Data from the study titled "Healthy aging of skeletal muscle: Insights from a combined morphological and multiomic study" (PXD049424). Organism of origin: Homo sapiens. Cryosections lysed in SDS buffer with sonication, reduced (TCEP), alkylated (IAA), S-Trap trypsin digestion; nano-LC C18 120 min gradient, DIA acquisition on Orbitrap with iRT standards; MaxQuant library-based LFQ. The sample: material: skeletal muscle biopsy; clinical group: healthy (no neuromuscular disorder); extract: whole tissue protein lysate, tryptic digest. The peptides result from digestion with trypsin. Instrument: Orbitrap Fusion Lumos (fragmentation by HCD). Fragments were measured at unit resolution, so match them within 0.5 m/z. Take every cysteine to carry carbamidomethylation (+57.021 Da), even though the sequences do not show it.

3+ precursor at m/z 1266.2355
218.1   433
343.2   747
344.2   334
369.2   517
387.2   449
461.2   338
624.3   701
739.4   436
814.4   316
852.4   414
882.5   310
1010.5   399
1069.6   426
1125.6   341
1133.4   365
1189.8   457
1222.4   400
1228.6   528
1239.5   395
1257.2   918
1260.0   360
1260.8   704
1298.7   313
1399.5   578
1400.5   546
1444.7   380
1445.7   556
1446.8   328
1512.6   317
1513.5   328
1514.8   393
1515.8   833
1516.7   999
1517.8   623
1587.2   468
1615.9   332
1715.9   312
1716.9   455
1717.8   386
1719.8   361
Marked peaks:
| m/z | ion |
|---|---|
| 218.1 | y2 |
| 461.2 | y4 |
| 624.3 | y5 |
| 739.4 | y6 |
| 852.4 | y7 |
| 1010.5 | y9 |
| 1125.6 | y10 |
| 1239.5 | y11 |
| 1399.5 | y12 |
| 1400.5 | y12 13C |
| 1512.6 | y13 |
| 1513.5 | y13 13C |
| 1587.2 | b28^2 |
| 1716.9 | b30-H2O^2 |
Possible peptides:
- DKPVNCHQYDGLVELATICALCNDSALDYNEAK (confidence 90%)
Monoisotopic mass: 3795.7179 Da
Error: -8.7 ppm
Matched intensity: 33%
Bond coverage: 10 of 32
Source protein: Sarcoplasmic/endoplasmic reticulum calcium ATPase 2 (ATP2A2, P16615)
Residues: 399-431
Taxon: Homo sapiens
Measured neutral mass: 3795.685 Da